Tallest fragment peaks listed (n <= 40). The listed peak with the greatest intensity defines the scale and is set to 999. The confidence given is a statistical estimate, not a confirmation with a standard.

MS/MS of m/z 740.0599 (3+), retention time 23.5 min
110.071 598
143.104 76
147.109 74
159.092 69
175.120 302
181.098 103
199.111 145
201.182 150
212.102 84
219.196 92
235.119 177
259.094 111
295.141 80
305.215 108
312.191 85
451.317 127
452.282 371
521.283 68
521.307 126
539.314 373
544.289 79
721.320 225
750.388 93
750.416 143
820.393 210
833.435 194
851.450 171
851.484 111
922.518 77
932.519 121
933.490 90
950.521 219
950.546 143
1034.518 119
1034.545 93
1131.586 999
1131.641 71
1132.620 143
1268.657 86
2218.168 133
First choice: (itraq8)-FSPNTVHPTIVSASWDR [high, 99%]
Modified residues: an iTRAQ 8-plex tag on the N-terminus
Calculated mass: 2217.1485 Da
Intensity explained: 74%
Cleavages seen: 11 of 16
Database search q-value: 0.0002
Protein: Uncharacterized protein (Ahy_B05g075272, A0A444Z0X7)
Organism: Arachis hypogaea
Measured neutral mass: 2217.158 Da
Stretches of unproven order: P3-N4, S12-D16
Marked peaks: immonium H at 110.07, immonium W at 159.09, y1+ at 175.12, int PN at 212.10, int HP at 235.12, tag ion at 305.22, int PTI at 312.19, b1+ at 452.28, b2-H2O+ at 521.31, b2+ at 539.31, b7++ at 544.29, y6+ at 721.32, b4+ at 750.42, y7+ at 820.39, b5-H2O+ at 833.44, b5+ at 851.45, b6-H2O+ at 932.52, y8+ at 933.49, b6+ at 950.52, y9+ at 1034.52, y10+ at 1131.59, y11+ at 1268.66, precursor+ at 2218.17

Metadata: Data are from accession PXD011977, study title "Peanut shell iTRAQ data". Sample organism: Arachis hypogaea. Conditions of this sample: run type: fraction series; material: shell; extract: high-pH reversed-phase peptide fraction; itraq channels: mixed treatment conditions. The digest was prepared with trypsin. The measurements were made on TripleTOF 5600.